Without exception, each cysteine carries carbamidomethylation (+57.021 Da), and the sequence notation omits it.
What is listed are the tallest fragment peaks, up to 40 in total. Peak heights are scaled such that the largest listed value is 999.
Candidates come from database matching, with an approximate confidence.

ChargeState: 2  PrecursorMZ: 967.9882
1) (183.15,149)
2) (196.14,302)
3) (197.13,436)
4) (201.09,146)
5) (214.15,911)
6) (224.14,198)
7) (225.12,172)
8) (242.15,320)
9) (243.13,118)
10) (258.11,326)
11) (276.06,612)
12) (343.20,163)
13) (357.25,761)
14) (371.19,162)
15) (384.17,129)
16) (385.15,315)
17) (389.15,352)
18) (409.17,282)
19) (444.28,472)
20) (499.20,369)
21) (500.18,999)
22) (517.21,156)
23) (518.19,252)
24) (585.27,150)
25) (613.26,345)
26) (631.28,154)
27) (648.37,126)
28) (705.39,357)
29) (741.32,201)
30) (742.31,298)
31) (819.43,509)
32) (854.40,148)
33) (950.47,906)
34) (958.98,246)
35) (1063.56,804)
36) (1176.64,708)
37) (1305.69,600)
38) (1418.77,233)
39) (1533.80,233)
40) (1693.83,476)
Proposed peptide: QICDLELLMNGGFSPLK (99%)
PTMs: only the fixed ones; Theoretical neutral mass: 1933.9642 Da; Intensity explained: 84%; Bond coverage: 12 of 16; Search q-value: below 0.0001; Protein: Adenylyl-sulfate kinase (sat, Q5LV02); Residues: 39-55; Neutral mass: 1933.962 Da; Order not fixed by the main ion series: Q1-I2, G12-F13, P15-K17
Fragment assignments: 214.15 is a2, 224.14 is b2-18, 225.12 is b2-17, 242.15 is b2, 243.13 is int(LE), 276.06 is int(CD), 357.25 is y3, 384.17 is b3-18, 385.15 is b3-17, 389.15 is int(ICD), 444.28 is y4, 499.20 is b4-18, 500.18 is b4-17, 517.21 is b4, 518.19 is int(CDLE), 613.26 is b5-17, 648.37 is y6, 705.39 is y7, 741.32 is b6-18, 742.31 is b6-17, 819.43 is y8, 854.40 is b7-18, 950.47 is y9, 958.98 is parent-18^2, 1063.56 is y10, 1176.64 is y11, 1305.69 is y12, 1418.77 is y13, 1533.80 is y14, 1693.83 is y15

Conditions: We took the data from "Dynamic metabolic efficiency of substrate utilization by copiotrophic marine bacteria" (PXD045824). The study covers Alteromonas macleodii and Ruegeria pomeroyi DSS-3. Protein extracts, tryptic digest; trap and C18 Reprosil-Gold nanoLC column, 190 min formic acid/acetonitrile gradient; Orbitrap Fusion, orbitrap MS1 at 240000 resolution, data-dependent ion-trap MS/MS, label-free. Conditions of this sample: strain: DSS-3; material: cells; medium: glucose + acetate. The protein sample was treated with trypsin for digestion. Data were collected on Orbitrap Fusion.